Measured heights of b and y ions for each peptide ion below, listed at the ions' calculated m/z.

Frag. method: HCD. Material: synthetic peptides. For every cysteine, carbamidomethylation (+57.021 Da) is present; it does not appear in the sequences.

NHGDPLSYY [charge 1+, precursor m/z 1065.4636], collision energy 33
182.0812 40 <y1>
252.1091 790 <b2>
309.1306 160 <b3>
345.1445 50 <y2>
424.1575 1000 <b4>
432.1765 50 <y3>
521.2103 100 <b5>
634.2944 270 <b6>
642.3134 330 <y5>
721.3264 150 <b7>
884.3897 160 <b8>
951.4207 160 <y8>

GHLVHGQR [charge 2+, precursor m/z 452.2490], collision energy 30
175.1190 140 <y1>
195.0876 1000 <b2>
249.1326 60 <y4 2+>
303.1775 20 <y2>
308.1717 540 <b3>
355.2088 60 <y6 2+>
360.1990 190 <y3>
407.2401 110 <b4>
423.7383 80 <y7 2+>
497.2579 570 <y4>
544.2991 20 <b5>
596.3263 650 <y5>
709.4104 750 <y6>

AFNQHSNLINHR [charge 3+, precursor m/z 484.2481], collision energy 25
175.1190 40 <y1>
219.1128 120 <b2>
270.1561 40 <y4 2+>
312.1779 40 <y2>
326.6981 20 <y5 2+>
400.1777 30 <b7 2+>
426.2208 270 <y3>
456.7198 60 <b8 2+>
495.7650 160 <y8 2+>
539.3049 150 <y4>
559.7943 50 <y9 2+>
616.8158 1000 <y10 2+>
652.3889 30 <y5>
690.3500 220 <y11 2+>
766.4318 20 <y6>
799.3482 50 <b7>
853.4639 70 <y7>
912.4323 100 <b8>
990.5228 30 <y8>

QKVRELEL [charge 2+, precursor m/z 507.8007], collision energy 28
132.1019 546 <y1>
261.1445 116 <y2>
356.2292 81 <b3>
442.2534 628 <b7 2+>
443.7715 174 <y7 2+>
641.3729 58 <b5>
659.3723 279 <y5>
754.4570 291 <b6>
758.4407 1000 <y6>
883.4996 209 <b7>
886.5356 116 <y7>

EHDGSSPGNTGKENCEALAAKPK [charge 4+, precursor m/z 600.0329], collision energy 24
244.1656 125 <y2>
257.6710 62 <y5 2+>
267.1088 250 <b2>
314.2130 250 <y6 2+>
349.7316 125 <y7 2+>
441.1729 62 <b9 2+>
443.2976 375 <y4>
491.6967 125 <b10 2+>
514.3348 1000 <y5>
544.2787 62 <y15 3+>
567.2253 188 <b16 3+>
590.9043 188 <b17 3+>
595.6368 375 <y17 3+>
613.2213 312 <b6>
624.6475 62 <y18 3+>
627.4188 688 <y6>
672.6653 125 <y20 3+>
698.4559 438 <y7>
705.7977 125 <b14 2+>
708.3692 250 <y13 2+>
711.0076 312 <y21 3+>
758.8931 188 <y14 2+>
767.2955 62 <b8>
785.8130 125 <b15 2+>
815.9145 125 <y15 2+>
844.4252 125 <y16 2+>
850.3343 312 <b16 2+>
885.8528 500 <b17 2+>
892.9516 62 <y17 2+>

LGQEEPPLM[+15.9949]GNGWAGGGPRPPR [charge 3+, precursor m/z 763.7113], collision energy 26
171.1128 10 <b2>
299.1714 60 <b3>
428.2140 40 <b4>
557.2566 90 <b5>
639.8262 50 <y13 2+>
713.3439 30 <y14 2+>
769.8859 10 <y15 2+>
818.4123 100 <y16 2+>
866.9387 1000 <y17 2+>
931.4600 150 <y18 2+>
995.9813 170 <y19 2+>
1060.0105 10 <y20 2+>
1088.5212 40 <y21 2+>

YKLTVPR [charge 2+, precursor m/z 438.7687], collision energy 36
175.1190 90 <y1>
272.1717 190 <y2>
292.1656 80 <b2>
357.2371 50 <y6 2+>
371.2401 70 <y3>
405.2496 60 <b3>
472.2878 500 <y4>
585.3719 1000 <y5>
713.4669 70 <y6>

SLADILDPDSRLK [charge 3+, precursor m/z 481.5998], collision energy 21
201.1234 170 <b2>
272.1605 30 <b3>
358.2085 80 <y6 2+>
387.1874 20 <b4>
415.7220 20 <y7 2+>
472.2640 60 <y8 2+>
500.2715 10 <b5>
503.3300 10 <y4>
528.8060 60 <y9 2+>
586.3195 170 <y10 2+>
613.3555 10 <b6>
621.8381 1000 <y11 2+>
678.3801 20 <y12 2+>
715.4097 70 <y6>
830.4366 30 <y7>
943.5208 10 <y8>

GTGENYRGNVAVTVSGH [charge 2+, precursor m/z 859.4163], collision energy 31
156.0768 1000 <y1>
159.0764 10 <b2>
213.0982 560 <y2>
300.1302 860 <y3>
345.1405 10 <b4>
399.1987 260 <y4>
475.2097 10 <b9 2+>
500.2463 410 <y5>
524.7440 60 <b10 2+>
560.2625 90 <b11 2+>
599.3148 100 <y6>
609.7968 50 <b12 2+>
630.3282 20 <y12 2+>
660.3206 80 <b13 2+>
670.3519 90 <y7>
687.3497 60 <y13 2+>
753.3708 10 <b15 2+>
769.4203 20 <y8>
778.3478 50 <b7>
780.3817 40 <y15 2+>
830.9055 10 <y16 2+>
835.3693 10 <b8>
940.4847 20 <y10>
949.4122 40 <b9>
1048.4806 100 <b10>
1096.5858 20 <y11>
1119.5178 170 <b11>
1218.5862 330 <b12>
1319.6339 150 <b13>
1373.6920 20 <y13>
1418.7023 240 <b14>
1505.7343 160 <b15>
1562.7557 270 <b16>

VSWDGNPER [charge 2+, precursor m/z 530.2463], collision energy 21
175.1190 30 <y1>
187.1077 360 <b2>
373.1870 20 <b3>
401.2143 240 <y3>
437.1961 1000 <y7 2+>
480.7121 220 <y8 2+>
488.2140 120 <b4>
515.2573 40 <y4>
572.2787 290 <y5>
659.2784 50 <b6>
687.3057 460 <y6>
873.3849 560 <y7>
960.4170 280 <y8>

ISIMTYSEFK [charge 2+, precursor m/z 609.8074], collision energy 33
147.1128 120 <y1>
201.1234 570 <b2>
294.1812 320 <y2>
314.2074 80 <b3>
423.2238 80 <y3>
453.2073 20 <y7 2+>
510.2558 290 <y4>
673.3192 320 <y5>
774.3668 870 <y6>
905.4073 1000 <y7>
1018.4914 470 <y8>
1105.5234 700 <y9>

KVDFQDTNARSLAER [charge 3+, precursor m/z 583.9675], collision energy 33
175.1190 240 <y1>
228.1707 40 <b2>
304.1616 10 <y2>
343.1976 40 <b3>
375.1987 30 <y3>
401.7301 20 <y7 2+>
458.7516 20 <y8 2+>
488.2827 20 <y4>
509.2754 400 <y9 2+>
566.7889 100 <y10 2+>
575.3148 80 <y5>
630.8182 140 <y11 2+>
631.8098 20 <b11 2+>
704.3524 550 <y12 2+>
733.3515 20 <b6>
761.8658 1000 <y13 2+>
811.4001 610 <y14 2+>

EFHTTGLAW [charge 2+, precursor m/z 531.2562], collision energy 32
205.0972 1000 <y1>
276.1343 330 <y2>
414.1772 200 <b3>
515.2249 90 <b4>
616.2725 50 <b5>
673.2940 270 <b6>
786.3781 340 <b7>
857.4152 210 <b8>

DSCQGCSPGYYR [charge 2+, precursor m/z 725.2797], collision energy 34
175.1190 170 <y1>
203.0663 140 <b2>
338.1823 260 <y2>
363.0969 140 <b3>
491.1555 30 <b4>
501.2456 50 <y3>
548.1769 80 <b5>
558.2671 90 <y4>
624.2502 30 <y10 2+>
655.3198 840 <y5>
742.3519 520 <y6>
902.3825 290 <y7>
959.4040 1000 <y8>
1087.4625 270 <y9>
1247.4932 40 <y10>